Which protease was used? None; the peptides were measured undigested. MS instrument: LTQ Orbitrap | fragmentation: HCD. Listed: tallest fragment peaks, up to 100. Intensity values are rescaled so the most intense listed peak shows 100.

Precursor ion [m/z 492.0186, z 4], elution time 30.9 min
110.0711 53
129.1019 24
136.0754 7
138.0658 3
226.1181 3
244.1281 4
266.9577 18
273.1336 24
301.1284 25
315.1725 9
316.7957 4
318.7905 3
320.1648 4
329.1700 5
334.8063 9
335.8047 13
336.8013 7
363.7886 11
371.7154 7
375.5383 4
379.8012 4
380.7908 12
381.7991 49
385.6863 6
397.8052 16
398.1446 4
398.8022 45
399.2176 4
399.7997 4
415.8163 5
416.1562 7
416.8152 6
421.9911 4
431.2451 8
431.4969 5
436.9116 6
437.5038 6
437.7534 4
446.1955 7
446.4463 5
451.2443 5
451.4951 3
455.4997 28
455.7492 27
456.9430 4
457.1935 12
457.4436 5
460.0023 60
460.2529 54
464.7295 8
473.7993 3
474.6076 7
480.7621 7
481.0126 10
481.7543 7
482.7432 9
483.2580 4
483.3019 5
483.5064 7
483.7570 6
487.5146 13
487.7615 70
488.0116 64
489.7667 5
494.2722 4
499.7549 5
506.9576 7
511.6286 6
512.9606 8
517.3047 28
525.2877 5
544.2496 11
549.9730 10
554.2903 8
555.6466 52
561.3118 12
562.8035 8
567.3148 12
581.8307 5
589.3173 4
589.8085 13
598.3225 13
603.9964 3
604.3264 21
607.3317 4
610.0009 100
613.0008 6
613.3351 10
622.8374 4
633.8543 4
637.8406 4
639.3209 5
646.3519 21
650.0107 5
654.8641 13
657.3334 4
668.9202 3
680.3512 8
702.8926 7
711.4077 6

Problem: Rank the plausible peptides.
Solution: HYDKILAHSRIRGRDQ
Conf.: 99%

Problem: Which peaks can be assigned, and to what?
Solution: y8(2+) at 494.2722 | y9(2+) at 562.8035 | y9(3+) at 375.5383 | y10(2+) at 598.3225 | y10(3+) at 399.2176 | y11(2+) at 654.8641 | y11(3+) at 436.9116 | y12(2+) at 711.4077 | y12(3+) at 474.6076 | y13(3+) at 517.3047 | y14(3+) at 555.6466 | y15(3+) at 610.0009 | b2 at 301.1284 | b3 at 416.1562 | b4 at 544.2496 | b5 at 657.3334 | b5(2+) at 329.1700 | y9-17(2+) at 554.2903 | y10-18(2+) at 589.3173 | y10-17(2+) at 589.8085 | y11-17(2+) at 646.3519 | y12-17(2+) at 702.8926 | b3-18 at 398.1446 | b5-18 at 639.3209 | b5-18(2+) at 320.1648 | a2 at 273.1336 | precursor-18(4+) at 487.5146 | precursor-17(4+) at 487.7615 | int. DK at 244.1281 | imm H at 110.0711 | imm Y at 136.0754 | precursor-17(4+) M+1 at 488.0116

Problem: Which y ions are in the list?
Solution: y8, y9, y10, y11, y12, y13, y14 and y15.